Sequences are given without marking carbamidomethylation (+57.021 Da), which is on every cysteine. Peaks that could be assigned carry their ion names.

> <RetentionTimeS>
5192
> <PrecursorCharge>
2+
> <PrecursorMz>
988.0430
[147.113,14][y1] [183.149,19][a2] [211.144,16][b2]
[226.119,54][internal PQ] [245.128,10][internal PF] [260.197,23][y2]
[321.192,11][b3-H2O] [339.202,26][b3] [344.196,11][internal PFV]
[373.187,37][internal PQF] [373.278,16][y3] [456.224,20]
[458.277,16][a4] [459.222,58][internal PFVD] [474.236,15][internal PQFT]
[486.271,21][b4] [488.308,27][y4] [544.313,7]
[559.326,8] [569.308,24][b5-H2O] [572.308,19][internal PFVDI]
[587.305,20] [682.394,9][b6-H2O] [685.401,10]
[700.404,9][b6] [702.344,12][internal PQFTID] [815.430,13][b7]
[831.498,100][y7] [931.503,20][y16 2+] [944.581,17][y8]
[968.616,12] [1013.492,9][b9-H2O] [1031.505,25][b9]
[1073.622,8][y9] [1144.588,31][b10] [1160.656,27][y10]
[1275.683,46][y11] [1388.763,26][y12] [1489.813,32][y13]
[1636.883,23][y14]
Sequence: LPQFTIDSEIPFVDILK
Reliability: confident
Calculated mass: 1974.0714 Da; Matched intensity: 91%; Organism: Psylliodes chrysocephalus; Neutral mass: 1974.071 Da

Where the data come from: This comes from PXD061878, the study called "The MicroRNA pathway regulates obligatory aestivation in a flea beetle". organism=Psylliodes chrysocephalus. The sample: material: whole body, adult females (pool of 4). Proteins were proteolysed with trypsin. Spectra were recorded on Q Exactive using HCD fragmentation.